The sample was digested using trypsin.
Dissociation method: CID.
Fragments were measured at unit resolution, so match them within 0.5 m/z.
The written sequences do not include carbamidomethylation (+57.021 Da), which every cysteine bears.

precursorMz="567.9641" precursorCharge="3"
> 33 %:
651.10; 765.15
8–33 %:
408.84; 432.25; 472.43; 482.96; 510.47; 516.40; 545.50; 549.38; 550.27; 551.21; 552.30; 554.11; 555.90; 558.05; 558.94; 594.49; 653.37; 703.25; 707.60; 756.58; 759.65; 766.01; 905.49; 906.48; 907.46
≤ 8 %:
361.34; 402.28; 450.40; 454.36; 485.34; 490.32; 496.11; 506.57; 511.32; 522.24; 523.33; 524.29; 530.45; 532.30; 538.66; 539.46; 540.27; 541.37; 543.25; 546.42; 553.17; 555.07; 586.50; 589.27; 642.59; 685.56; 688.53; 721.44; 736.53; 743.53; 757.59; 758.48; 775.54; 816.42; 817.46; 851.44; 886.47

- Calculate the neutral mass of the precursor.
  1700.870 Da, obtained as 3 × (m/z − 1.00728).

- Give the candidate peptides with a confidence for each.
  (ac)-MDIIKDKYYELTK, probability 0.99

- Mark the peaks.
  765.15,y12 2+
651.10,y10 2+
707.60,y11 2+
510.47,y12 3+
653.37,y5
594.49,y9 2+
408.84,y6 2+
516.40,b8-H2O 2+
361.34,y3
530.45,y8 2+
816.42,y6
402.28,b3
886.47,b7
490.32,y4

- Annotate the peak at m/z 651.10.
  Ion: y10 2+. m/z: 651.10. Corresponds to the last 10 residues (IKDKYYELTK), charge 2+.

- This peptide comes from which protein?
  Elongation of very long chain fatty acids protein (A0A8W8NFD2), residues 1 to 13 (not unique: other genes encoding it, 2).

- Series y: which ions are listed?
  y3, y4, y5, y6, y8, y9, y10, y11 and y12.

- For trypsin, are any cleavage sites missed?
  2, C-terminal to K5 and K7.